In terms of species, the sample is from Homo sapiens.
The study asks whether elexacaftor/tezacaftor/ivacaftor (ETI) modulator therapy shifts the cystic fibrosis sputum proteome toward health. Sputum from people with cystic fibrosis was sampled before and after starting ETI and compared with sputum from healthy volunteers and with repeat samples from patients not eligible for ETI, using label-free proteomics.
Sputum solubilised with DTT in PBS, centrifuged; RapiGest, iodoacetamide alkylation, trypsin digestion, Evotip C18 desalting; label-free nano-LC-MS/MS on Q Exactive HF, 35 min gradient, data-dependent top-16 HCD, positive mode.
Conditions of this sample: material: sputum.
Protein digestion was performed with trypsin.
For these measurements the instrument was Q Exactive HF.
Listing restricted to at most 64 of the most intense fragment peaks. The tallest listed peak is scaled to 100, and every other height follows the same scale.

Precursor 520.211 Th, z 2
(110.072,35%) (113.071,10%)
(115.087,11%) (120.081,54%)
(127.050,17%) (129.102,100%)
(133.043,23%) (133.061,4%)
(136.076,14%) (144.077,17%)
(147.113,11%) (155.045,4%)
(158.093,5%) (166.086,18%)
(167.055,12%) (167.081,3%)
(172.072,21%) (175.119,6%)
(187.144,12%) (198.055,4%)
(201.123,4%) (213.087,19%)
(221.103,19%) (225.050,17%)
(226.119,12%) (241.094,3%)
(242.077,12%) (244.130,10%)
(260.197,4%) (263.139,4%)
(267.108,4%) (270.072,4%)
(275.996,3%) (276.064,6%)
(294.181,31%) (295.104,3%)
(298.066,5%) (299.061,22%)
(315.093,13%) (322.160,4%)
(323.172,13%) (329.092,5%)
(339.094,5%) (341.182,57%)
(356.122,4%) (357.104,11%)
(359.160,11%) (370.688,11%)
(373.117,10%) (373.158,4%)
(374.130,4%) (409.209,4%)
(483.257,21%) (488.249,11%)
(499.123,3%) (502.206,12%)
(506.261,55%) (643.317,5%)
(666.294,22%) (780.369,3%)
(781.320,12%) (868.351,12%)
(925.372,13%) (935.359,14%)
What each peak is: 166.086 = y1 +F, 294.181 = y2 +K, 409.209 = y3 +D, 506.261 = y4 +P, 666.294 = y5 +C[Carbamidomethyl], 781.320 = y6 +D, 868.351 = y7 +S, 925.372 = y8 +G, 172.072 = b2 +NG, 374.130 = b4 +SD, 488.249 = y4-18, 155.045 = b2-17, 241.094 = b3-18, 242.077 = b3-17, 356.122 = b4-18, 357.104 = b4-17, 144.077 = a2, 341.182 = PDK internal, 373.117 = DC[Carbamidomethyl]P internal, 120.081 = F immonium, 133.043 = C(cam) immonium
Peptide call: NGSDC[Carbamidomethyl]PDKF [confident, 99%]
Mods: carbamidomethylation on C5
Matched intensity: 44%
Bond coverage: 8 of 8
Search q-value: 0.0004
Protein's organism: Homo sapiens
Termini: one end was not made by the enzyme
Order taken from the database: none